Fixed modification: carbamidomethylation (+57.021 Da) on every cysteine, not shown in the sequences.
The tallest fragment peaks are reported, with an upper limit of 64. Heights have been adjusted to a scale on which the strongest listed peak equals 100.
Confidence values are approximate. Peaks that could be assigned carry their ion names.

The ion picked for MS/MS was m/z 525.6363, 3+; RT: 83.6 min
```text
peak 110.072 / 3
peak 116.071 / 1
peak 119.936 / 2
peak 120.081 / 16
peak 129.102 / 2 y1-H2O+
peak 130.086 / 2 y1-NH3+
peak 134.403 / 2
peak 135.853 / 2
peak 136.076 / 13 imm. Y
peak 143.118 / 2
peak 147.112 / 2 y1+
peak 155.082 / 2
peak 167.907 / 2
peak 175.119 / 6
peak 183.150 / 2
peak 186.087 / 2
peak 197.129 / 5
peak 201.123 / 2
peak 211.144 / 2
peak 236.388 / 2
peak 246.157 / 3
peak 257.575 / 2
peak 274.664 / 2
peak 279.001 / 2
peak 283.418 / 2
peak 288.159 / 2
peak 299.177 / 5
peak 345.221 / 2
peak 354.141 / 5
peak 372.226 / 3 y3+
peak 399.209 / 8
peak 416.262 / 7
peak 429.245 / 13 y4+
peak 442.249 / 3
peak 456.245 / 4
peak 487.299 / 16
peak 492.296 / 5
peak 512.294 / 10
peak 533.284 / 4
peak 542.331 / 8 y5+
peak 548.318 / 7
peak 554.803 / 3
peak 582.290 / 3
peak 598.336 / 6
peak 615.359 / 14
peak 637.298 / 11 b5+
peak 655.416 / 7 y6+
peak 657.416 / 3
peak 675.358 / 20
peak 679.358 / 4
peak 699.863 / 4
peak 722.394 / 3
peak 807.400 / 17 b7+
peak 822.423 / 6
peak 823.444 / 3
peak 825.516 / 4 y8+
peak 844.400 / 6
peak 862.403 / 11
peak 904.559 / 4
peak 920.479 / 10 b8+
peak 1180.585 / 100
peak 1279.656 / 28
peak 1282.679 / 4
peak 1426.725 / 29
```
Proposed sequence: RYTSEIGIIIGPQK
Estimated probability: 99%
Other possibilities: none close
PTMs: none; Chemical formula: C71H119N19O21; Monoisotopic mass: 1573.8828 Da; Mass error: +2.7 ppm; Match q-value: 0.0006; Observed mass: 1573.887 Da; Order not fixed by the main ion series: R1-E5, P12-Q13

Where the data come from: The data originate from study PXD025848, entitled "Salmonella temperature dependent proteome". Organism of origin: Salmonella enterica subsp. enterica serovar Typhimurium str. 14028S. Late-log cells lysed in 9.3 M urea; DTT reduction, iodoacetamide alkylation, LysC/trypsin digestion; nano-LC on PepMap C18 (50 cm, 180 min gradient) with Q Exactive Plus, data-dependent MS/MS, label-free quantification. Sample details: strain: 14028s (NCTC 12023); genotype: wild type; material: whole cell lysate; treatment: growth temperature 20 °C; medium: LB medium. Digestion of the proteins employed trypsin.